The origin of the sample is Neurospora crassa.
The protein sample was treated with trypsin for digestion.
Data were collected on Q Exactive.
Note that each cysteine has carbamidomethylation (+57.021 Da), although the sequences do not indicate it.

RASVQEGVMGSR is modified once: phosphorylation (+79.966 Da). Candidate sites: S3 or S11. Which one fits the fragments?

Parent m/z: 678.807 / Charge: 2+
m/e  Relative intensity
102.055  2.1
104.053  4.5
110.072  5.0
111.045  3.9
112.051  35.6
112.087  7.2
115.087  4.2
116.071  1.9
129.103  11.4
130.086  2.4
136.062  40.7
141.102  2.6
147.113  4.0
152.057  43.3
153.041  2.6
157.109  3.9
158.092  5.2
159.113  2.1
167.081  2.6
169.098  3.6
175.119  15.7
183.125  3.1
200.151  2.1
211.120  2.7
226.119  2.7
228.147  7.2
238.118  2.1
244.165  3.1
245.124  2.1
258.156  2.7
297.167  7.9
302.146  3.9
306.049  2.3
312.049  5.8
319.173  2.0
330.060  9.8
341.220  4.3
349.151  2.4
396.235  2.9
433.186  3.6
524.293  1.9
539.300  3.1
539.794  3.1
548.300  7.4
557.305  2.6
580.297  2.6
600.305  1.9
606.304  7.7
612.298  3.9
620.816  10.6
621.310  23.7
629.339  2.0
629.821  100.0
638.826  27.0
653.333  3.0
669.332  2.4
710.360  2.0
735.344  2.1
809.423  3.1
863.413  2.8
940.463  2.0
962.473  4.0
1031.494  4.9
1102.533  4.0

S3 carries the modification: RAS(ph)VQEGVMGSR. Localization to S3 is in line with y6 at 606.304, y8 at 863.413 and y9 at 962.473; localization to S11 is not.

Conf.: 99%
Fragment annotation: imm. E 102.06 | imm. M 104.05 | imm. R-NH3 112.09 | y1-H2O 157.11 | y1-NH3 158.09 | y1 175.12 | a2 200.15 | b2-NH3 211.12 | b2 228.15 | y2-NH3 245.12 | b3-H3PO4 297.17 | y3-NH3 302.15 | y3 319.17 | b4-H3PO4 396.24 | y4-NH3 433.19 | b5-H3PO4 524.29 | y6 606.30 | p-H3PO4 2+ 629.82 | b6-H3PO4 653.33 | b7-H3PO4 710.36 | y7 735.34 | b8-H3PO4 809.42 | y8 863.41 | b9-H3PO4 940.46 | y9 962.47 | y10-H3PO4 1031.49 | y11-H3PO4 1102.53